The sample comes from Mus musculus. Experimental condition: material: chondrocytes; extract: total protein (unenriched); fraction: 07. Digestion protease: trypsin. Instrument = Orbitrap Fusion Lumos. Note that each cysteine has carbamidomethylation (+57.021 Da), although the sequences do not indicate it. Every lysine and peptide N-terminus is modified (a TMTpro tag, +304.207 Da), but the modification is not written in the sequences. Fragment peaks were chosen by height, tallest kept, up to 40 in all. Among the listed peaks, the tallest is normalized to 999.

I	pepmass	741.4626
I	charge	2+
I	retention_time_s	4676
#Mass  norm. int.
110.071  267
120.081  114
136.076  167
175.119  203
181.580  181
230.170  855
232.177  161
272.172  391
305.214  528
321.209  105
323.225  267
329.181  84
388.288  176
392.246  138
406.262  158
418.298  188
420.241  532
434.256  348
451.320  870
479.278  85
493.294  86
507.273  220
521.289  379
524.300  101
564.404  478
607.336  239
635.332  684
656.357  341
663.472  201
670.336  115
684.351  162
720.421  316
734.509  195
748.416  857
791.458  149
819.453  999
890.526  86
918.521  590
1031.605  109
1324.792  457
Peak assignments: 305.214 -> cleaved tag, 329.181 -> internal-SQL, 392.246 -> a1, 420.241 -> b1, 451.320 -> y1, 479.278 -> a2, 507.273 -> b2, 564.404 -> y2, 607.336 -> a3, 635.332 -> b3, 663.472 -> y3, 720.421 -> a4, 734.509 -> y4, 748.416 -> b4, 791.458 -> a5, 819.453 -> b5, 890.526 -> a6, 918.521 -> b6, 1031.605 -> b7
Candidate: DSQLAVLK (near certain)
PTMs: only the fixed ones
Theoretical neutral mass: 1480.9110 Da
Mass error: -0.3 ppm
Matched intensity: 58%
Bond coverage: 7 of 7
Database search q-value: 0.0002
Source protein: Golgin subfamily A member 5 (Golga5, Q9QYE6)
Residues: 296-303
Residues whose order the peaks leave open: none